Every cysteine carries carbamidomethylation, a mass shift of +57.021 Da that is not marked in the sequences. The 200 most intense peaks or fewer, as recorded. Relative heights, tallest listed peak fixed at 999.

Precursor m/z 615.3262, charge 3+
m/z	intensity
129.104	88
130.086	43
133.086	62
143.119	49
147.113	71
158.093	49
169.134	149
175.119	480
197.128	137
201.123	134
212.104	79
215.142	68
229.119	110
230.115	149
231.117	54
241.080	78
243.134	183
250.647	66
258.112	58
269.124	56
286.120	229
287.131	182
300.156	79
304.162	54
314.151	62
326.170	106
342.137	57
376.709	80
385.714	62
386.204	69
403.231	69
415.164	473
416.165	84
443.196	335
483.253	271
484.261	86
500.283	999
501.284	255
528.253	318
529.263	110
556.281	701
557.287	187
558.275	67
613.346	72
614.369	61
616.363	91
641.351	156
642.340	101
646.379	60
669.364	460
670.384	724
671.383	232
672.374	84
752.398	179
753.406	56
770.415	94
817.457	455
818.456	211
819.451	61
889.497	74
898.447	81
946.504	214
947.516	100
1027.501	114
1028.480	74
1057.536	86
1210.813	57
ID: M[Oxidation]ALE[Dehydrated]LLTQEFGIPVER
Confidence: 75%
Neutral mass: 1842.957 Da
Peak identities: [(158.093, "y1-NH3"), (169.134, "PV-CO internal"), (175.119, "y1"), (197.128, "PV internal"), (201.123, "VE-CO internal"), (212.104, "TQ-H2O internal"), (229.119, "VE internal"), (230.115, "TQ internal"), (231.117, "TQ internal isotope"), (250.647, "y4²⁺"), (287.131, "y2-NH3"), (304.162, "y2"), (314.151, "b3-H2O"), (326.170, "PVE internal"), (386.204, "y3-NH3"), (403.231, "y3"), (443.196, "b4"), (483.253, "y4-NH3"), (484.261, "y4-NH3 isotope"), (500.283, "y4"), (501.284, "y4 isotope"), (556.281, "b5"), (557.287, "b5 isotope"), (669.364, "b6"), (670.384, "y6"), (671.383, "y6 isotope"), (752.398, "b7-H2O"), (753.406, "b7-H2O isotope"), (770.415, "b7"), (817.457, "y7"), (818.456, "y7 isotope"), (946.504, "y8"), (1027.501, "b9"), (1057.536, "y9-NH3")]

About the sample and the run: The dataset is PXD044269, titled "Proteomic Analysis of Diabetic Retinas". The sample comes from Mus musculus. Sample details: strain: C57BL/6J; material: retina; extract: global proteome (no glycan enrichment). The proteins underwent trypsin digestion. Run on LTQ Orbitrap Velos, fragmented with HCD.